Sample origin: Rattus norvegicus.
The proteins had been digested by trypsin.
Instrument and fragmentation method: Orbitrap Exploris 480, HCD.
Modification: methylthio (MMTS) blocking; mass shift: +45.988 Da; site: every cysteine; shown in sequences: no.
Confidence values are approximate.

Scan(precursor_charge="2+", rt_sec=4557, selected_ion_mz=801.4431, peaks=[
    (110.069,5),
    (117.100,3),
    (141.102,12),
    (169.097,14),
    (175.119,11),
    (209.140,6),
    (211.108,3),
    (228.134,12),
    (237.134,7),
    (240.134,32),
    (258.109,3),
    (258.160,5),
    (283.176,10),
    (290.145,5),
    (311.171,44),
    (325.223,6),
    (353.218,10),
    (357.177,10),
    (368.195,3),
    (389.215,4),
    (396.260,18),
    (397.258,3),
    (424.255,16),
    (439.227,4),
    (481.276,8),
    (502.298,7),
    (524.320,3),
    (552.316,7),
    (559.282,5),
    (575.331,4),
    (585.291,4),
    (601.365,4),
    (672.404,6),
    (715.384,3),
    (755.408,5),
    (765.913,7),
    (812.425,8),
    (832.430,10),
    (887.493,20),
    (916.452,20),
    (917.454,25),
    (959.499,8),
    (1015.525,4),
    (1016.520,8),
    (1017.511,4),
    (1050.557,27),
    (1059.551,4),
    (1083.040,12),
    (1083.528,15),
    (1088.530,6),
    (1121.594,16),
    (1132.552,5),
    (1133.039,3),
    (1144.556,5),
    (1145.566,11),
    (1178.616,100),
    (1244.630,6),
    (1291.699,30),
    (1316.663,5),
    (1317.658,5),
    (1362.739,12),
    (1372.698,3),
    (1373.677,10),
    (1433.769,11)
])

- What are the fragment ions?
  141.102 -> a2, 169.097 -> b2, 175.119 -> y1, 240.134 -> b3, 283.176 -> a4, 290.145 -> y2, 311.171 -> b4, 353.218 -> internal-PAAI, 389.215 -> y3, 396.260 -> a5, 424.255 -> b5, 481.276 -> b6, 502.298 -> y4, 524.320 -> a7, 552.316 -> b7, 601.365 -> y5, 672.404 -> y6, 715.384 -> b8, 765.913 -> y15++, 887.493 -> y8, 1050.557 -> y9, 1121.594 -> y10, 1178.616 -> y11, 1291.699 -> y12, 1362.739 -> y13, 1433.769 -> y14

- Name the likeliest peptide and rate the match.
  APAAIGAYSQAVLVDR 99%

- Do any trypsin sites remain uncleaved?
  No missed cleavages.

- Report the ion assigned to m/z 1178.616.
  That peak, m/z 1178.616, is y11: the last 11 residues (GAYSQAVLVDR), charge 1+.